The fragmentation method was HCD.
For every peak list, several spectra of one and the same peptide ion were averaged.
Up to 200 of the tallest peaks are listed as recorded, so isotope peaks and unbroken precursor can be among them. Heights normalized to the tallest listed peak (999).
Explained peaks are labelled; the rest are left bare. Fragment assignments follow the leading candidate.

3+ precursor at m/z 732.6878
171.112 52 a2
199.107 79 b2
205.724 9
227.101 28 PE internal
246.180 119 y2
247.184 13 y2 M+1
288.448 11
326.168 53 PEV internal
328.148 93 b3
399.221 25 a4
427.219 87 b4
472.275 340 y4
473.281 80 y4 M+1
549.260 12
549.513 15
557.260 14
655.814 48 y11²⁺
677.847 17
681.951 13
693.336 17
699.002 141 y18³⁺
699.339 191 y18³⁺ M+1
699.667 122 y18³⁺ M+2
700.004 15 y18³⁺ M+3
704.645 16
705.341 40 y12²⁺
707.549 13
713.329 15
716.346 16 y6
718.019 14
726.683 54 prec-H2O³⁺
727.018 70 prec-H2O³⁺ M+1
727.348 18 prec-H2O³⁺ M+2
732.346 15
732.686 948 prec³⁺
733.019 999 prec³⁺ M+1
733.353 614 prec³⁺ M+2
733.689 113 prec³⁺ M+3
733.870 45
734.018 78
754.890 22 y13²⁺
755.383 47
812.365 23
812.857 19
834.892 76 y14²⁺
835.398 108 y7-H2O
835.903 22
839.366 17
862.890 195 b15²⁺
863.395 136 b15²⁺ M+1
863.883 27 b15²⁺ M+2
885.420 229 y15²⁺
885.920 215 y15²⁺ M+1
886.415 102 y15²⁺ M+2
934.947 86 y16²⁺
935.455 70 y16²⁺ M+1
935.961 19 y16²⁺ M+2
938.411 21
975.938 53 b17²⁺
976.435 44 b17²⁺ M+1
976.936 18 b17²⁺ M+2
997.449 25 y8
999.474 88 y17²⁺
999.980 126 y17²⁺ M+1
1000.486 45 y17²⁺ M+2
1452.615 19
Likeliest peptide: TPEVTC[Carbamidomethyl]VVVDVS[Carbamidomethyl]HEDPEVK
Estimated confidence: firm, 99%
Mods: carbamidomethylation on C6 and carbamidomethylation on S12; Chemical formula: C93H150N24O35S; Explained intensity: 93%